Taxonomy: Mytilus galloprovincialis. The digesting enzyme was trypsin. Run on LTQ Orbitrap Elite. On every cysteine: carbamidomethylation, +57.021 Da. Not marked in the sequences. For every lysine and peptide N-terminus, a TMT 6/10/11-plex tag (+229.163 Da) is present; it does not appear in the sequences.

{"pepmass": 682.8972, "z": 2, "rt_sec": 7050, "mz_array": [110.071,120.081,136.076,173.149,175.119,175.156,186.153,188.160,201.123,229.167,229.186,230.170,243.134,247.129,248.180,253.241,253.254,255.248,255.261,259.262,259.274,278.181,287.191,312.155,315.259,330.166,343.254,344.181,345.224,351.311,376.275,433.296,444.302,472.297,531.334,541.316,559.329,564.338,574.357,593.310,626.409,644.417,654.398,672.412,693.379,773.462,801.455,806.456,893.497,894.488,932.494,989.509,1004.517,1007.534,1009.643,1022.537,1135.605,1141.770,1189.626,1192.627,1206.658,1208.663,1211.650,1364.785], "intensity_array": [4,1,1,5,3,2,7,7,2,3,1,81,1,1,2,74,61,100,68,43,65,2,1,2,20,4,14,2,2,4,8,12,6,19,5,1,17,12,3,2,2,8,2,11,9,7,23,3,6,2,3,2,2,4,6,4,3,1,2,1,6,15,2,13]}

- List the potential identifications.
  LESLEMGK - almost certain, 99%

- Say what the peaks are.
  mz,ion
230.170,intact tag
312.155,internal ESL-H2O
315.259,a1
330.166,internal ESL
343.254,b1
376.275,y1
433.296,y2
444.302,a2
472.297,b2
531.334,a3
541.316,b3-H2O
559.329,b3
564.338,y3
644.417,a4
654.398,b4-H2O
672.412,b4
693.379,y4
773.462,a5
801.455,b5
806.456,y5
893.497,y6
932.494,b6
989.509,b7
1022.537,y7
1364.785,precursor